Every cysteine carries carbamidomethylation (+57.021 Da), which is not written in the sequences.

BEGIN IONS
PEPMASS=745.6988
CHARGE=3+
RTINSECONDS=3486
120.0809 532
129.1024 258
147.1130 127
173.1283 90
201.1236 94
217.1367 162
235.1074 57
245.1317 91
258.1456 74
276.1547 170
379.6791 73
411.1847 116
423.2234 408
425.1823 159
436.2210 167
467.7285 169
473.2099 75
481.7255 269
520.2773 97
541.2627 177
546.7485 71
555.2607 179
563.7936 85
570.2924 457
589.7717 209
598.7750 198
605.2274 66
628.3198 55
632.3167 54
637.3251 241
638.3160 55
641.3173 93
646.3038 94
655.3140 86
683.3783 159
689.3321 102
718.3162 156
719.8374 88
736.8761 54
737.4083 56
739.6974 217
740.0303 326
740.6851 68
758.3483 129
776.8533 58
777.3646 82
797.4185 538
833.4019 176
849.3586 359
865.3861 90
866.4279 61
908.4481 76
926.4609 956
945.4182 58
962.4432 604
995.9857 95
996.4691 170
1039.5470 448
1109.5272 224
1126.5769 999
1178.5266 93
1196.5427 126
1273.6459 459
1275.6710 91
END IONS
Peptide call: MLKSNDCLFSLENLFFEK
ID confidence: almost certain, 99%
Other contenders: none close
Mods: only the fixed ones
Precursor mass error: -0.3 ppm
Explained intensity: 82%
Cleavages seen: 13 of 17
Neutral mass: 2234.075 Da
Residues whose order the peaks leave open: M1-L2, K3-D6
Peak annotations: 120.0809 imm. F, 129.1024 y1-H2O, 147.1130 y1, 173.1283 int(SL-CO), 201.1236 int(SL), 217.1367 a2, 235.1074 int(FS), 245.1317 b2, 258.1456 y2-H2O, 276.1547 y2, 423.2234 y3, 425.1823 b7^2, 473.2099 b8-NH3^2, 481.7255 b8^2, 520.2773 y8^2, 546.7485 b9-NH3^2, 555.2607 b9^2, 563.7936 y9^2, 570.2924 y4, 589.7717 b10-H2O^2, 598.7750 b10^2, 628.3198 y10-H2O^2, 637.3251 y10^2, 655.3140 b11^2, 683.3783 y5, 689.3321 b6, 719.8374 b12^2, 739.6974 parent-H2O^3, 740.0303 parent-NH3^3, 776.8533 b13^2, 797.4185 y6, 833.4019 b14^2, 849.3586 b7, 908.4481 y7-H2O, 926.4609 y7, 945.4182 b8-NH3, 962.4432 b8, 995.9857 y16^2, 1039.5470 y8, 1126.5769 y9, 1178.5266 b10-H2O, 1196.5427 b10, 1273.6459 y10

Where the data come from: The sample: run type: standard. Fragmentation: HCD. Origin: chemical peptide synthesis.